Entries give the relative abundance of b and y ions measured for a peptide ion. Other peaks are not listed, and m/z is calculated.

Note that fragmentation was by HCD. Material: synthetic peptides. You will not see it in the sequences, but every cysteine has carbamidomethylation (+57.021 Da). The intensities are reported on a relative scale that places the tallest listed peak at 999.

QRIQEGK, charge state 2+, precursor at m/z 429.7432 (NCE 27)
147.113/410 = y1
204.134/879 = y2
285.167/110 = b2
333.177/170 = y3
356.690/30 = b6²⁺
526.310/380 = b4
574.320/120 = y5
655.352/999 = b5
712.374/609 = b6

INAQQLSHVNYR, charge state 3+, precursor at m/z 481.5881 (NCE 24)
175.119/20 = y1
228.134/220 = b2
299.171/70 = b3
338.182/10 = y2
344.680/30 = y5²⁺
388.196/50 = y6²⁺
444.738/60 = y7²⁺
452.225/50 = y3
508.767/140 = y8²⁺
551.294/50 = y4
555.289/30 = b5
572.797/130 = y9²⁺
608.315/999 = y10²⁺
665.337/989 = y11²⁺
688.353/50 = y5
775.385/100 = y6
888.469/60 = y7
1016.527/40 = y8

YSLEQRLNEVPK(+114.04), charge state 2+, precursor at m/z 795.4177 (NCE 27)
261.156/30 = y1
358.208/999 = y2
457.277/40 = y3
567.283/30 = b9²⁺
777.389/20 = b6
890.473/10 = b7
1004.516/20 = b8
1097.606/10 = y8
1133.559/200 = b9
1226.649/10 = y9
1232.627/769 = b10

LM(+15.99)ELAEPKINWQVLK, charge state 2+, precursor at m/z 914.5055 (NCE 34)
147.113/290 = y1
260.197/370 = y2
261.127/609 = b2
359.265/190 = y3
390.169/989 = b3
487.324/100 = y4
503.253/160 = b4
514.816/20 = y8²⁺
563.343/130 = y9²⁺
574.291/100 = b5
663.382/40 = y11²⁺
671.347/30 = b11²⁺
673.403/130 = y5
703.333/100 = b6
719.924/70 = y12²⁺
735.376/40 = b12²⁺
784.446/70 = y13²⁺
787.446/240 = y6
857.963/20 = y14²⁺
900.530/160 = y7
928.481/10 = b8
1028.625/60 = y8
1041.565/20 = b9
1125.678/999 = y9
1155.608/50 = b10
1254.720/210 = y10
1325.758/300 = y11
1341.687/40 = b11
1438.842/70 = y12
1469.746/20 = b12
1567.884/70 = y13

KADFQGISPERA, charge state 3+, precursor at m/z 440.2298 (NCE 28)
236.629/260 = y4²⁺
246.156/40 = y2
280.145/160 = y5²⁺
295.650/100 = b5²⁺
315.166/50 = b3
324.161/60 = b6²⁺
375.199/80 = y3
424.219/50 = b8²⁺
429.227/20 = y8²⁺
462.235/80 = b4
472.251/639 = y4
559.283/999 = y5
560.275/260 = y10²⁺
590.293/70 = b5
647.315/529 = b6
672.367/40 = y6
729.389/120 = y7
760.399/80 = b7

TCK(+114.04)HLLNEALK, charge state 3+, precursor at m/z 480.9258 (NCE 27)
147.113/769 = y1
260.197/300 = y2
262.086/310 = b2
321.145/140 = b4²⁺
331.234/240 = y3
377.687/160 = b5²⁺
434.229/270 = b6²⁺
555.772/120 = b8²⁺
574.320/739 = y5
590.346/809 = y9²⁺
591.290/490 = b9²⁺
670.361/999 = y10²⁺
687.404/779 = y6
800.488/340 = y7
867.451/130 = b6
937.547/230 = y8

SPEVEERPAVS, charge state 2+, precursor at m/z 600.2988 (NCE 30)
106.050/60 = y1
185.092/450 = b2
205.118/90 = y2
314.135/779 = b3
373.208/310 = y4
413.203/230 = b4
414.198/60 = b7²⁺
462.725/10 = b8²⁺
498.243/200 = b9²⁺
529.309/150 = y5
542.246/90 = b5
547.777/300 = b10²⁺
556.783/749 = y10²⁺
658.352/390 = y6
671.288/30 = b6
787.394/999 = y7
827.389/100 = b7
886.463/749 = y8
995.479/130 = b9
1015.505/539 = y9
1094.548/30 = b10
1112.558/20 = y10